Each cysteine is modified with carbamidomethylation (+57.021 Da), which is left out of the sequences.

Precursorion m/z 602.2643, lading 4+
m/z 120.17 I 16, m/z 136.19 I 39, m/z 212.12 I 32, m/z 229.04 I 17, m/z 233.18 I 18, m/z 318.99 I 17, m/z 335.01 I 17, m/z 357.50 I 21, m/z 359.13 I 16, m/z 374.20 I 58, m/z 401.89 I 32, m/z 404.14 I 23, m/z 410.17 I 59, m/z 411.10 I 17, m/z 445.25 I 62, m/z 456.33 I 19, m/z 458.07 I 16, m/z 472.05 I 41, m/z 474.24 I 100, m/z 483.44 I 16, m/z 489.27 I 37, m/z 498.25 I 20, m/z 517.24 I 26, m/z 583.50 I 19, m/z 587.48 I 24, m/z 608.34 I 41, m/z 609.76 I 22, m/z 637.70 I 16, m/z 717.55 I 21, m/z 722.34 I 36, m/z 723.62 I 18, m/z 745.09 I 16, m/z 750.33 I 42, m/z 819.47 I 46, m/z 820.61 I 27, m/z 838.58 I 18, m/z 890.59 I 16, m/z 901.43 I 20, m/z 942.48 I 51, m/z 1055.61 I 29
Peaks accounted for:
m/z 608.34: y6
m/z 722.34: y8 +GG
m/z 745.09: y18++
m/z 318.99: b4
m/z 445.25: b6-H2O
m/z 901.43: b11-NH3
m/z 609.76: b15-H2O++
m/z 120.17: imm F
m/z 136.19: imm Y
Potential peptides:
- FGGGGSAGGNRFGGGGGGYGGGGGGGFDR - uncertain
Measured neutral mass: 2405.028 Da

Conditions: The sample originates from Methylorubrum extorquens PA1. Recorded for this sample: strain: PA1; material: bacterial cells. Digestion protease: trypsin. Fragmentation was carried out by HCD, with Orbitrap Fusion as the instrument. MS2 resolution: low (0.5 m/z tolerance).